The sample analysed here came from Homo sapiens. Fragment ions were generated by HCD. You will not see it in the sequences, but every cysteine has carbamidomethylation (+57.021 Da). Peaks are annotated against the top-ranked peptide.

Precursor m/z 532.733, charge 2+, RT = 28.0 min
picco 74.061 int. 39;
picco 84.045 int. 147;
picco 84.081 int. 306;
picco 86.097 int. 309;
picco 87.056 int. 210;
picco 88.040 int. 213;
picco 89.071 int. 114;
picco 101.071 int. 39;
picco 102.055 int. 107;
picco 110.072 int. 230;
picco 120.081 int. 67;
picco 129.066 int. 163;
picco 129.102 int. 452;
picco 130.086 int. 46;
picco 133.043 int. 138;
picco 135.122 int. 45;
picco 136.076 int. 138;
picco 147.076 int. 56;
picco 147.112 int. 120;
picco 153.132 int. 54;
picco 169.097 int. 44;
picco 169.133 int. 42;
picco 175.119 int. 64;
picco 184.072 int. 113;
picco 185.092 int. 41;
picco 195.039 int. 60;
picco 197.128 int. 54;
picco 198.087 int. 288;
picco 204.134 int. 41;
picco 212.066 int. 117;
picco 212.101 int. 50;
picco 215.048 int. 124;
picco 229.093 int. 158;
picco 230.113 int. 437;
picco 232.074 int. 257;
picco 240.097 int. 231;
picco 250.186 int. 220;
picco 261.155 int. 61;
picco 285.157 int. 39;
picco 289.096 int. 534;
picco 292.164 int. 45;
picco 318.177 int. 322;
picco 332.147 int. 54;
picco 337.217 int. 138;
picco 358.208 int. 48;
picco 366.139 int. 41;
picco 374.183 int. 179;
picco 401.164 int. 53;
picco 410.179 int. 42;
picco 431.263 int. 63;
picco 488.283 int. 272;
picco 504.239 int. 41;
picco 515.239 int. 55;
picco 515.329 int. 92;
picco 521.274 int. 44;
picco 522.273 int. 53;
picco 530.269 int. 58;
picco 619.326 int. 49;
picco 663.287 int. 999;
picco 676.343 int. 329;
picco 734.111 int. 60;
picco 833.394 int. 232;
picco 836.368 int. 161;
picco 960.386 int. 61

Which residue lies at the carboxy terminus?
Lysine, symbol K.

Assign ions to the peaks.
84.08 [Imm-K-NH3] | 86.10 [Imm-L/I] | 87.06 [a1] | 129.10 [y1-H2O] | 130.09 [y1-NH3] | 133.04 [Imm-C(cam)] | 147.11 [y1] | 204.13 [y2] | 212.07 [b2-NH3] | 229.09 [b2] | 261.16 [y3] | 285.16 [int GIGG] | 318.18 [y4] | 410.18 [y9-NH3²⁺] | 431.26 [y5] | 488.28 [y6] | 619.33 [y7] | 676.34 [y8] | 836.37 [y9]

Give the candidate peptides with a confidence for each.
NNCGMGIGGGK
Probability: 99%

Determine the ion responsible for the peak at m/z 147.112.
That peak, m/z 147.112, is y1: the last residue (K), charge 1+.

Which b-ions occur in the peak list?
b2.